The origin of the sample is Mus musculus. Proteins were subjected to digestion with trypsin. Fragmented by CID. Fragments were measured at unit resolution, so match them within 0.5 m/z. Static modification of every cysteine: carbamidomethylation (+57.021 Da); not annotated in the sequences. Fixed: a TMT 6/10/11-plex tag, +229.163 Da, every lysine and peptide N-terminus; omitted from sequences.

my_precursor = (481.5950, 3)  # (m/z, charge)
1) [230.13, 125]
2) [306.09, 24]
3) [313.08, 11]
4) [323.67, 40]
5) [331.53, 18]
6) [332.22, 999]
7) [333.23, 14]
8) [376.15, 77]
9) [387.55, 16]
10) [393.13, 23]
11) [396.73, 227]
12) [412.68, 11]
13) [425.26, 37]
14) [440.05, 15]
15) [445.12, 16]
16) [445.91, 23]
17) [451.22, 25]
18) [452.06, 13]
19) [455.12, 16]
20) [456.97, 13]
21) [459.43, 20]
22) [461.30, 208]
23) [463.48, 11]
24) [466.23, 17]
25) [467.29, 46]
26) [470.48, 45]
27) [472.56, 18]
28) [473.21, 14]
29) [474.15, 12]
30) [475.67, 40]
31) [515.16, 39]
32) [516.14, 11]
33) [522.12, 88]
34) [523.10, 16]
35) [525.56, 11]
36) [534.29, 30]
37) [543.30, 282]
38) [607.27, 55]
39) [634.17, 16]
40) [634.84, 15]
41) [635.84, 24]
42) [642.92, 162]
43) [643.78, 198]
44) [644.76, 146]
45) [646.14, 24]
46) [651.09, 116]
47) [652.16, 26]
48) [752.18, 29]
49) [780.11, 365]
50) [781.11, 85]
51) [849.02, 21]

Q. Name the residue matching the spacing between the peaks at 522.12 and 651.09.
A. A gap of 128.97 fits glutamate (E), residue mass 129.04.

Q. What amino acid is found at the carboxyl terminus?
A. Lysine, written K.

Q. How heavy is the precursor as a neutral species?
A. 1441.763 Da = 3 × (m/z − 1.00728).

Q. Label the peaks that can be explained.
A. 332.22 y3²⁺ | 376.15 y1 | 393.13 b1 | 396.73 y4²⁺ | 461.30 y5²⁺ | 475.67 prec-H2O³⁺ | 515.16 y2-NH3 | 516.14 y2-NH3+i | 522.12 b2 | 523.10 b2+i | 534.29 b6²⁺ | 646.14 y3-NH3 | 651.09 b3 | 652.16 b3+i | 780.11 b4 | 781.11 b4+i

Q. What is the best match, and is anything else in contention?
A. YEEEMRK
Estimated probability: 0.95

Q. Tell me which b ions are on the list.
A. b1, b2, b3, b4 and b6.

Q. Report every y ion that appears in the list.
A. y1, y3, y4 and y5.

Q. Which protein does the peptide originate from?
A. Purine-rich element-binding protein gamma (Purg, Q8R4E6), residues 320 to 326.